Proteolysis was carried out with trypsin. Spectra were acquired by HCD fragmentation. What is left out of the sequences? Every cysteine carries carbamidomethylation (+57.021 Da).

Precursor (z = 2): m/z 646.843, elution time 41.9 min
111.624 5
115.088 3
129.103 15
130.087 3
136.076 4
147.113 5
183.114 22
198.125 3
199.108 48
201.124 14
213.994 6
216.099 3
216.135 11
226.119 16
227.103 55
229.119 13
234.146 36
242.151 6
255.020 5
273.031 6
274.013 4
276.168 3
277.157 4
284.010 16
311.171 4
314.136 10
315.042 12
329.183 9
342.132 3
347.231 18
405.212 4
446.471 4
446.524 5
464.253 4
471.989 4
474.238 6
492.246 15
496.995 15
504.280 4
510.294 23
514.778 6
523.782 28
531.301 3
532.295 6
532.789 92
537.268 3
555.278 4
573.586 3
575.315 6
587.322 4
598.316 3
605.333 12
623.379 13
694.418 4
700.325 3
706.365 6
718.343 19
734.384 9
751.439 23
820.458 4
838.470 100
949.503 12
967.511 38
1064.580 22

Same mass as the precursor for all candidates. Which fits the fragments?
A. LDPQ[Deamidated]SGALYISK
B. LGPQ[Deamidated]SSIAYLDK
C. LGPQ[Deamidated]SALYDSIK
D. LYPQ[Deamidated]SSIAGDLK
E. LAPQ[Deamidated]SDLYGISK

LDPQ[Deamidated]SGALYISK, labeled A. The number of matched b and y ions is 12 for A, 1 for B, 3 for C, 2 for D and 3 for E.

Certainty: 99%
Annotated peaks: 129.103 is y1-H2O | 130.087 is y1-NH3 | 136.076 is Imm-Y | 147.113 is y1 | 199.108 is int(PQ[Deamidated]-CO) | 201.124 is a2 | 216.099 is int(SGA) | 216.135 is y2-H2O | 227.103 is int(PQ[Deamidated]) | 229.119 is b2 | 234.146 is y2 | 242.151 is int(GAL) | 277.157 is int(LY) | 314.136 is int(PQ[Deamidated]S) | 329.183 is int(SGAL) | 342.132 is int(DPQ[Deamidated]) | 347.231 is y3 | 405.212 is int(GALY) | 510.294 is y4 | 523.782 is y10-H2O(2+) | 532.789 is y10(2+) | 555.278 is int(PQ[Deamidated]SGAL) | 623.379 is y5 | 694.418 is y6 | 751.439 is y7 | 820.458 is y8-H2O | 838.470 is y8 | 949.503 is y9-H2O | 967.511 is y9 | 1064.580 is y10